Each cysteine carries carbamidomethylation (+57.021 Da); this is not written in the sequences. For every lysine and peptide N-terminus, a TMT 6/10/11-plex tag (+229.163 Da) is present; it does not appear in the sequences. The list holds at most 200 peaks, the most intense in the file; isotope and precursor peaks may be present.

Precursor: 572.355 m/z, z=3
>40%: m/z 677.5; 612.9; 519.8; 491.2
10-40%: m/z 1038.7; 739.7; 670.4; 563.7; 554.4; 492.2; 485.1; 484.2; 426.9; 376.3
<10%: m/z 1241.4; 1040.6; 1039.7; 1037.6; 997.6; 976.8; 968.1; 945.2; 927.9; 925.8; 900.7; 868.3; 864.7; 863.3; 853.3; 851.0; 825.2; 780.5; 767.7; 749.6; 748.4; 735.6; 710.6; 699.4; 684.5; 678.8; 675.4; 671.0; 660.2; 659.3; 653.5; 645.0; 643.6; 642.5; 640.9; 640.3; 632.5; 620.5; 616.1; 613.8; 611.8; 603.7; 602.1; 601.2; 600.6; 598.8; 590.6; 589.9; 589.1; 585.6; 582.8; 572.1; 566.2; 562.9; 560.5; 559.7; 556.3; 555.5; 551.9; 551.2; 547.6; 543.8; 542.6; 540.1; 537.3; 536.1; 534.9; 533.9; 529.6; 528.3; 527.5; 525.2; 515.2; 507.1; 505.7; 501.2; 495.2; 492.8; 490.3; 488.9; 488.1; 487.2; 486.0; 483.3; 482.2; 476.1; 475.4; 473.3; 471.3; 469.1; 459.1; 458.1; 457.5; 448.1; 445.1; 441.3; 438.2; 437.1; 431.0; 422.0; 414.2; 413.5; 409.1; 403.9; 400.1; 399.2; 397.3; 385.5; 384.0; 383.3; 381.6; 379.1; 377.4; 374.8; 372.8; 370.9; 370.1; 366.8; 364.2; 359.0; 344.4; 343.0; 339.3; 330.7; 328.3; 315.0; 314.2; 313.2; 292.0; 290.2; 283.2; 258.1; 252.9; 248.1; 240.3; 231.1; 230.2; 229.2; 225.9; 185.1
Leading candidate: LLLAVLDAWDK - very strong
Intensity explained: 51%
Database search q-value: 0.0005
Protein: Alpha-soluble NSF attachment protein (PAPYR_4886, A0ABQ8UKZ0)
Residues: 232-242
Species: Paratrimastix pyriformis
Residues the ladder does not order: L1-V5
Interpreted peaks: 376.3 = y1; 491.2 = y2; 677.5 = y3; 339.3 = y3++; 739.7 = b5; 426.9 = b6++; 484.2 = b7++; 1038.7 = b8; 519.8 = b8++; 612.9 = b9++; 670.4 = b10++; 377.4 = y1 13C; 492.2 = y2 13C; 1039.7 = b8 13C

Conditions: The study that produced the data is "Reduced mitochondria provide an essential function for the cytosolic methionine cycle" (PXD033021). Sample source (organism): Paratrimastix pyriformis. Sample conditions: material: cells; tmt channels: differential centrifugation subcellular fractions (LOPIT). The digesting enzyme was trypsin. Peptides were fragmented with CID and the spectra were recorded on Orbitrap Fusion. Fragment masses are of low resolution, good to about 0.5 m/z.